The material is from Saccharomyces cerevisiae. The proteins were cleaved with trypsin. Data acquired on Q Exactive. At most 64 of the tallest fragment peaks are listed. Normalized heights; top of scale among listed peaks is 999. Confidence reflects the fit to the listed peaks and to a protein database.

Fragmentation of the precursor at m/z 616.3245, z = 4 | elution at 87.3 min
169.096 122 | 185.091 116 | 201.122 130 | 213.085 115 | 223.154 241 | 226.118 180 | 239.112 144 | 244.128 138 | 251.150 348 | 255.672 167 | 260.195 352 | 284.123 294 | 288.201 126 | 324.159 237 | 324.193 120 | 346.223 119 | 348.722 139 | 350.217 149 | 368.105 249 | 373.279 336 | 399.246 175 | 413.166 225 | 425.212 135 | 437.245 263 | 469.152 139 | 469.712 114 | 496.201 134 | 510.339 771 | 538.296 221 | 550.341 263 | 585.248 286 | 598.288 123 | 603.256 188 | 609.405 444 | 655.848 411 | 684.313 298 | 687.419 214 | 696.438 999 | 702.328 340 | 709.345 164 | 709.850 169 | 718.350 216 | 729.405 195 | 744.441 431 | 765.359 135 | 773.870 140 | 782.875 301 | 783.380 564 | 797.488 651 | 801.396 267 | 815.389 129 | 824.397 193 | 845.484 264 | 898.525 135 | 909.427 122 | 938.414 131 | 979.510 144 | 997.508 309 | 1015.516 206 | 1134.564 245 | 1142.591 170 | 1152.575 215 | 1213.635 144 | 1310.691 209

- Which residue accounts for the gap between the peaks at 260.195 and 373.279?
  A difference of 113.084 is observed; it matches leucine or isoleucine (L/I), residue mass 113.084.

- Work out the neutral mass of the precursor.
  2461.269 Da, where the mass equals 4 times (m/z − 1.00728).

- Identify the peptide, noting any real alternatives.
  ETDKEVVLTHPADETTSVHILK (99%)

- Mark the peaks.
  260.195 -> y2+, 373.279 -> y3+, 510.339 -> y4+, 255.672 -> y4++, 609.405 -> y5+, 696.438 -> y6+, 348.722 -> y6++, 797.488 -> y7+, 399.246 -> y7++, 898.525 -> y8+, 1142.591 -> y10+, 1213.635 -> y11+, 1310.691 -> y12+, 655.848 -> y12++, 603.256 -> b5+, 702.328 -> b6+, 801.396 -> b7+, 1152.575 -> b10+, 718.350 -> b13++, 782.875 -> b14++, 213.085 -> b2-H2O+, 585.248 -> b5-H2O+, 684.313 -> b6-H2O+, 783.380 -> b7-H2O+, 997.508 -> b9-H2O+, 1134.564 -> b10-H2O+, 709.345 -> b13-H2O++, 773.870 -> b14-H2O++, 824.397 -> b15-H2O++, 169.096 -> PA internal, 223.154 -> HI-CO internal, 239.112 -> TH internal, 244.128 -> DK internal, 251.150 -> HI internal, 284.123 -> PAD internal, 350.217 -> VHI internal, 413.166 -> PADE internal, 425.212 -> TSVH internal, 437.245 -> SVHI internal, 709.850 -> b13-H2O++ isotope